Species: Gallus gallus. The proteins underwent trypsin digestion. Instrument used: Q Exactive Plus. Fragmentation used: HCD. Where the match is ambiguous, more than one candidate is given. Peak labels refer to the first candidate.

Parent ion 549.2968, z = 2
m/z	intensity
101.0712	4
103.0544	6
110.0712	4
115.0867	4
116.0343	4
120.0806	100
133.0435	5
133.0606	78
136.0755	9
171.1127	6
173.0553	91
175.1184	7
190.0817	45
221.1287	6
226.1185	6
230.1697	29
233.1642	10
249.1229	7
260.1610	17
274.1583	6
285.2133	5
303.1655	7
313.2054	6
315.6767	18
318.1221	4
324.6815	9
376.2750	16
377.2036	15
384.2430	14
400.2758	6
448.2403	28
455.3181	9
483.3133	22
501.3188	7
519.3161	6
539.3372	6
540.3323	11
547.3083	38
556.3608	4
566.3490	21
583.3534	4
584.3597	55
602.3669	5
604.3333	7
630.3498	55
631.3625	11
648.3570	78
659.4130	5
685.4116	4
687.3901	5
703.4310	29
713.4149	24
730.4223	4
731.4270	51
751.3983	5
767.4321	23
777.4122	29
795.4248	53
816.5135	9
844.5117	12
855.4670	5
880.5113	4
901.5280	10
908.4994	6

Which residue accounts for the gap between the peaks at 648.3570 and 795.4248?
The spacing of 147.0678 matches phenylalanine (F), whose residue mass is 147.0684.

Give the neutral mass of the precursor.
Neutral mass: 1096.579 Da; formula: (m/z − 1.00728) × 2.

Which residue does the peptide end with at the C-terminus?
N = asparagine.

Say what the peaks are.
133.0606: y1
190.0817: y2
303.1655: y3
377.2036: b1
448.2403: b2
547.3083: b3
648.3570: b4
795.4248: b5
908.4994: b6
116.0343: y1-17
173.0553: y2-17
384.2430: b2-64
483.3133: b3-64
584.3597: b4-64
630.3498: b4-18
731.4270: b5-64
777.4122: b5-18
844.5117: b6-64
901.5280: b7-64
519.3161: a3
767.4321: a5
880.5113: a6
171.1127: internal-AV
221.1287: internal-TF-28
249.1229: internal-TF
120.0806: imm(F)
230.1697: tag ion

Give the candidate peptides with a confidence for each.
  [TMT6plex]-M[Oxidation]AVTFIGN: 0.99

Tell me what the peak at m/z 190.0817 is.
You are looking at y2 at m/z 190.0817, which corresponds to the last 2 residues (GN), charge 1+.

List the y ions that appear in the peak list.
y1, y2 and y3.

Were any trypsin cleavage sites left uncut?
No, none.

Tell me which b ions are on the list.
b1, b2, b3, b4, b5 and b6.